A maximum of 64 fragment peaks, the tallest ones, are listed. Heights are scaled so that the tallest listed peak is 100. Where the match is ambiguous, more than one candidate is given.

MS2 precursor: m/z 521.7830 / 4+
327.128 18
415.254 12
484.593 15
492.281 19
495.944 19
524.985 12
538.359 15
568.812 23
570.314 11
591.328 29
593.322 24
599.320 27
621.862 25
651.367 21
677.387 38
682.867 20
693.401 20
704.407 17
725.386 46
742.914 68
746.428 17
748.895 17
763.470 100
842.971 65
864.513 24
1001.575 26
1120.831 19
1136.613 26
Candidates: {"AAEQSLNQLQHTPQHLIR": "strong, 90%"}
Chemical formula: C89H146N30O28; Theoretical neutral mass: 2083.0923 Da; Explained intensity: 42%; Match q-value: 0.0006; Observed mass: 2083.103 Da; Order not shown by the fragments: A1-Q4, S5-L6, N7-Q8, L9-Q10, P13-R18
What each peak is:
492.281: y8-H2O(2+)
621.862: y10(2+)
742.914: y12(2+)
763.470: y6
842.971: y14(2+)
864.513: y7
1001.575: y8

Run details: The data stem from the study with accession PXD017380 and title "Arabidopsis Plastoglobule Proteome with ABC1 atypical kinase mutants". Origin (species): Arabidopsis thaliana. Sample details: strain: Col-0; time: 2.5 weeks growth; medium: soil, 16 hour photoperiod. Proteins were digested with trypsin. The instrument was Q Exactive.